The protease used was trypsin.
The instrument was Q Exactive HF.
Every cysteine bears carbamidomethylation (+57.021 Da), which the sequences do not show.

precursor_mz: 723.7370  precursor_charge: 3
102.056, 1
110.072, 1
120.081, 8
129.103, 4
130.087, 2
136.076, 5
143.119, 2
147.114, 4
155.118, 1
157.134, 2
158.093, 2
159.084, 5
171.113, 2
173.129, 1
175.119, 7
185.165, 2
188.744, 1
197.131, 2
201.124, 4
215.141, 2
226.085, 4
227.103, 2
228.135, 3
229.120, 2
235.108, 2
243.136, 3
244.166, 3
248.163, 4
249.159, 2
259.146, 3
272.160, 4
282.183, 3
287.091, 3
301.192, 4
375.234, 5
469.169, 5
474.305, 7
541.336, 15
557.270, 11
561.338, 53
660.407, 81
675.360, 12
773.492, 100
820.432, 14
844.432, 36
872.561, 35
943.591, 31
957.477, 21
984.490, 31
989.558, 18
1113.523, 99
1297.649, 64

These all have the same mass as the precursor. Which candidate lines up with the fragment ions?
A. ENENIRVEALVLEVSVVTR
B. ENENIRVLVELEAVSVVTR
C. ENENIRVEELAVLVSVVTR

C: ENENIRVEELAVLVSVVTR.

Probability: 99%
Matched peaks:
m/z 175.119: y1
m/z 375.234: y3
m/z 474.305: y4
m/z 561.338: y5
m/z 660.407: y6
m/z 773.492: y7
m/z 872.561: y8
m/z 943.591: y9
m/z 984.490: b8
m/z 1113.523: b9
m/z 557.270: b9²⁺
m/z 1297.649: b11
m/z 158.093: y1-NH3
m/z 226.085: b2-H2O
m/z 469.169: b4-H2O
m/z 102.056: a1
m/z 143.119: int AV-CO
m/z 171.113: int AV
m/z 173.129: int VT-CO
m/z 201.124: int VT
m/z 215.141: int EL-CO
m/z 228.135: int NI
m/z 229.120: int VE
m/z 243.136: int EL